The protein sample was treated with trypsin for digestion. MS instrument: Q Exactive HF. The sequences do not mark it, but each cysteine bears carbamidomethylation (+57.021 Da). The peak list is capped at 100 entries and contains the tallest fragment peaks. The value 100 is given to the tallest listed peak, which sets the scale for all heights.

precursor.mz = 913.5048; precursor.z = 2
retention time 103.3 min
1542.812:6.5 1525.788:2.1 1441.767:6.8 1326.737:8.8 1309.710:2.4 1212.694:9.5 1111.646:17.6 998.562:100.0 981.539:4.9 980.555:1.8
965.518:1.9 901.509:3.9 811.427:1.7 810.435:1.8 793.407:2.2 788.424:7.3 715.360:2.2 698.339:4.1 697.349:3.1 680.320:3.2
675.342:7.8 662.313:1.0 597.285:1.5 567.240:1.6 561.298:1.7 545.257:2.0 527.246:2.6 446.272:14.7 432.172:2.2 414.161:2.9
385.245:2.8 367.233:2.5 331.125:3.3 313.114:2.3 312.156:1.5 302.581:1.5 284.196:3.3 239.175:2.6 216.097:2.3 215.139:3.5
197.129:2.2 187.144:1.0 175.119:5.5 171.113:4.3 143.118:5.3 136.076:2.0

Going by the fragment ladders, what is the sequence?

Precursor m/z = 913.5048, charge = 2+, neutral mass = 1824.995 Da.

y ions, from the C-terminus, starting at water plus a proton (19.018):
y1 175.119: +156.101 = R
y 446.272: +271.153 = an unread stretch
y 561.298: +115.026 = D
y 675.342: +114.044 = N
y 788.424: +113.082 = L/I
y 901.509: +113.085 = L/I
y 998.562: +97.053 = P
y 1111.646: +113.084 = L/I
y 1212.694: +101.048 = T
y 1326.737: +114.043 = N
y 1441.767: +115.030 = D
y 1542.812: +101.045 = T
Beyond the last y ion, up to the whole peptide (MH+): 283.19 = an unread stretch

We read the b series from the N-terminus, starting from a proton (1.007):
b2 171.113: +170.106 = a gap that could be A + V, or G + L/I
b3 284.196: +113.083 = L/I
b4 385.245: +101.049 = T
b 715.360: +330.115 = an unread stretch

Together the steps give (170.106 Da)LTDNTLPLLND(271.153 Da)R, with each open stretch written as its mass. L is written for L/I.

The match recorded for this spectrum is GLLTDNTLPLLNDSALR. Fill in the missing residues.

170.106: GL, 170.106 by calculation
271.153: SAL, 271.153 by calculation
Total: 1824.995 Da calculated, 1824.995 Da from the precursor.

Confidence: confident
Matched peaks:
* 175.119 = y1
* 446.272 = y4
* 561.298 = y5
* 675.342 = y6
* 788.424 = y7
* 901.509 = y8
* 998.562 = y9
* 1111.646 = y10
* 1212.694 = y11
* 1326.737 = y12
* 1441.767 = y13
* 1542.812 = y14
* 171.113 = b2
* 284.196 = b3
* 385.245 = b4
* 715.360 = b7
* 980.555 = y9-H2O
* 981.539 = y9-NH3
* 1309.710 = y12-NH3
* 1525.788 = y14-NH3
* 367.233 = b4-H2O
* 597.285 = b6-NH3
* 697.349 = b7-H2O
* 698.339 = b7-NH3
* 810.435 = b8-H2O
* 811.427 = b8-NH3
* 143.118 = a2
* 187.144 = internal LT-CO
* 197.129 = internal LT-H2O
* 215.139 = internal LT
* 216.097 = internal NT
* 313.114 = internal TDN-H2O
* 331.125 = internal TDN
* 432.172 = internal TDNT